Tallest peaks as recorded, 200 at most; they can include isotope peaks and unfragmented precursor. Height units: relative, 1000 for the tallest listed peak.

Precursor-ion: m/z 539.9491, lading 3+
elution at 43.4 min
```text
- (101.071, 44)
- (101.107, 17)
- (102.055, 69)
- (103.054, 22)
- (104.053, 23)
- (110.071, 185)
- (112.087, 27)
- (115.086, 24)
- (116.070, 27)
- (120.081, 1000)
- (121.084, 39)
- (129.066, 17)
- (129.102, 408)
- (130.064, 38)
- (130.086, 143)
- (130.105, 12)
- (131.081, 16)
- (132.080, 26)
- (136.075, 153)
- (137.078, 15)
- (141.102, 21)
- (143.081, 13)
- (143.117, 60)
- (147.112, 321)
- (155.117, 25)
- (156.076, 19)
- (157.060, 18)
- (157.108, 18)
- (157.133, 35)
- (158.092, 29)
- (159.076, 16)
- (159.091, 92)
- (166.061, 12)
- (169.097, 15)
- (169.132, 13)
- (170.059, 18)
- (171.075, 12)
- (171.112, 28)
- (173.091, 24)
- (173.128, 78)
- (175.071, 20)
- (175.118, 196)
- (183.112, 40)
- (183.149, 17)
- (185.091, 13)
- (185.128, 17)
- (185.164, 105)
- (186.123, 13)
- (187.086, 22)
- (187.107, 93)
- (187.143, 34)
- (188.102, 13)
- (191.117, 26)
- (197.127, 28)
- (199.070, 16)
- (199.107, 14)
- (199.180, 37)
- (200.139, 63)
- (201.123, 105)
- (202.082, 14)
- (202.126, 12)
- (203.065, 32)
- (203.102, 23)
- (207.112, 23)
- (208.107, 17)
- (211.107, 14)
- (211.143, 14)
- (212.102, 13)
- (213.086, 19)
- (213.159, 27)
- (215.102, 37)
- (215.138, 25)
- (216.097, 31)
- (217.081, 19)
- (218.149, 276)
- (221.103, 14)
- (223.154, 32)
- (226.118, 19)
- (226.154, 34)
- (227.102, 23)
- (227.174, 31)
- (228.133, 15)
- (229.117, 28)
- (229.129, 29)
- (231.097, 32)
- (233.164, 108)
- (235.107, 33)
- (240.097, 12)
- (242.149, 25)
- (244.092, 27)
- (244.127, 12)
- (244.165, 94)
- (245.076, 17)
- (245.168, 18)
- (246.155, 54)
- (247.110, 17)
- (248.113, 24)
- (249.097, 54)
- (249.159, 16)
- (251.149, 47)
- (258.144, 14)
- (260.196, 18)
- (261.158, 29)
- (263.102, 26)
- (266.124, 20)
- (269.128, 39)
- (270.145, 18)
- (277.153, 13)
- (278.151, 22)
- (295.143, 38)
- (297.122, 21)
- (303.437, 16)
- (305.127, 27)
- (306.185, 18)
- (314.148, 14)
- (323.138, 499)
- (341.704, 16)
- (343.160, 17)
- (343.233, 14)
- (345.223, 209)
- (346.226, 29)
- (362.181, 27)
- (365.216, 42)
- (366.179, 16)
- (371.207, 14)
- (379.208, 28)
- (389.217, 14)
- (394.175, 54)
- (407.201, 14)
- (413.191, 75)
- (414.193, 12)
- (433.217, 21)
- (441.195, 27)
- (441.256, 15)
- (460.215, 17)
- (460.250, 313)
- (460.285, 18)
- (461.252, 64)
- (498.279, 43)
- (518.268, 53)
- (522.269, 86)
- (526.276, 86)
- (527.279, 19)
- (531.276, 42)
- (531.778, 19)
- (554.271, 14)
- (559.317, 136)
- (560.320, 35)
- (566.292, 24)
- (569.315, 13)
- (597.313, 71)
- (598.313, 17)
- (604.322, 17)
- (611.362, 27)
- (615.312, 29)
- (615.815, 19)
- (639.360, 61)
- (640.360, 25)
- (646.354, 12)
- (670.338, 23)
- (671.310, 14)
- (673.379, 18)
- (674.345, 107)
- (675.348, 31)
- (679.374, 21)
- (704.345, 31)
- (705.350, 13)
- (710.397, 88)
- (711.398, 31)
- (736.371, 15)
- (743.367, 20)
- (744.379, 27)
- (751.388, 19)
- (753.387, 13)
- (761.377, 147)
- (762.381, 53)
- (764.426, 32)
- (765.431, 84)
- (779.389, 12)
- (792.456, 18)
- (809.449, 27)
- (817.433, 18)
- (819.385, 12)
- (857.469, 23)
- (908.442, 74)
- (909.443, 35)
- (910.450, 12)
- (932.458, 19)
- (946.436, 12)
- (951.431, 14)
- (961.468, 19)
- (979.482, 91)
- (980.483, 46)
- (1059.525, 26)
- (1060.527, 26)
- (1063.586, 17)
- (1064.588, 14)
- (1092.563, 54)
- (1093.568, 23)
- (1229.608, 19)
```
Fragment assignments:
ion	m/z
immonium Q	101.071
immonium H	110.071
immonium R-NH3	112.087
immonium F	120.081
immonium F isotope	121.084
internal VA-CO	143.117
y1-H2O	157.108
internal LA-CO	157.133
y1-NH3	158.092
internal VA	171.112
internal SD-CO	175.071
y1	175.118
internal LA	185.128
internal DV-CO	187.107
internal SD	203.065
internal FS-CO	207.112
internal DV	215.102
internal HL-CO	223.154
y2-NH3	229.129
a2	233.164
internal FS	235.107
y2	246.155
internal HL	251.149
b2	261.158
internal QH	266.124
y3	345.223
y3 isotope	346.226
b3-H2O	371.207
internal QHL	379.208
b3	389.217
internal FQH	413.191
internal FQH isotope	414.193
y4	460.250
y4 isotope	461.252
a4	498.279
b4	526.276
b4 isotope	527.279
y5	559.317
y5 isotope	560.320
a5	611.362
y11++	615.312
y11++ isotope	615.815
b5	639.360
b5 isotope	640.360
y12-H2O++	670.338
y6	674.345
y6 isotope	675.348
b6	710.397
b6 isotope	711.398
y7-H2O	743.367
y7	761.377
y7 isotope	762.381
b7	857.469
y8	908.442
y8 isotope	909.443
y8 2nd isotope	910.450
y9-H2O	961.468
y9	979.482
y9 isotope	980.483
b9	1059.525
b9 isotope	1060.527
y10	1092.563
y10 isotope	1093.568
Call: IFQHLAFSDVDVAR, 99%
PTMs: none
Matched intensity: 46%
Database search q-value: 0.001
From protein: Plasma kallikrein (KLKB1, P03952)
Residues: 205-218
Observed mass: 1616.825 Da
Termini: one end was not made by the enzyme
Order taken from the database: I1-F2

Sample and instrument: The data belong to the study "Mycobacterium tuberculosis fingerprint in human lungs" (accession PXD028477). The study covers Homo sapiens and Mycobacterium tuberculosis H37Rv. Peptides were produced with trypsin as the protease. Which instrument? Q Exactive HF-X.